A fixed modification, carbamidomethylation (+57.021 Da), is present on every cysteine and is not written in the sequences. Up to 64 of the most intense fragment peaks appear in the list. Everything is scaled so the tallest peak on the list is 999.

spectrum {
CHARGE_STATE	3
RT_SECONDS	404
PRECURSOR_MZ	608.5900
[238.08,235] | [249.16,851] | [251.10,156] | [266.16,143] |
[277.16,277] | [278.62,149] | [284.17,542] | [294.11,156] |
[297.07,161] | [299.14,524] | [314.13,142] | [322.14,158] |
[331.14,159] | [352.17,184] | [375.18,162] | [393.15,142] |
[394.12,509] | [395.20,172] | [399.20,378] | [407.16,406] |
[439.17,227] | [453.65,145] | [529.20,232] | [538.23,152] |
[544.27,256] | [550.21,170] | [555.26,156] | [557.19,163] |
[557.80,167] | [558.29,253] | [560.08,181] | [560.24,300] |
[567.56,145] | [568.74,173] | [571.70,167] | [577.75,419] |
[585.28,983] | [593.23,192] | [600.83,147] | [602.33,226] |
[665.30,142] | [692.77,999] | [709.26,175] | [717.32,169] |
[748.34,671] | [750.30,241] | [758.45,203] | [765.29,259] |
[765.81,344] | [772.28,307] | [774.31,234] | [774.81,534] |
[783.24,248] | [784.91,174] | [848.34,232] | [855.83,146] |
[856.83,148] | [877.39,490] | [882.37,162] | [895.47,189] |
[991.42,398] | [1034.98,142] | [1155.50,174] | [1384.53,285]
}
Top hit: LYYN[+0.9840]DYNEYWDHK, fairly high
Theoretical neutral mass: 1822.7475 Da
Precursor error: +0.4 ppm
Explained intensity: 47%
Bonds covered: 10 of 12
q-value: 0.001
Protein: Beta-xylanase (Cthe_0912, A3DDW7)
Neutral mass: 1822.748 Da
Peaks accounted for: 249.16: a2, 266.16: y2-H2O, 284.17: y2, 394.12: int(YN[+0.9840]D), 399.20: y3, 439.17: int(WDH), 557.19: int(YYN[+0.9840]D), 568.74: y8-H2O(2+), 577.75: y8(2+), 585.28: y4, 692.77: y10(2+), 748.34: y5, 765.29: y11-H2O(2+), 765.81: y11-NH3(2+), 774.31: y11(2+), 855.83: y12(2+), 877.39: y6, 991.42: y7, 1384.53: y10

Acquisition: The sample was sourced from Acetivibrio thermocellus DSM 2360. The sample: strain: DSM 2360; material: secretome; medium: MTC medium with cellobiose. enzyme=trypsin. The instrument was timsTOF HT.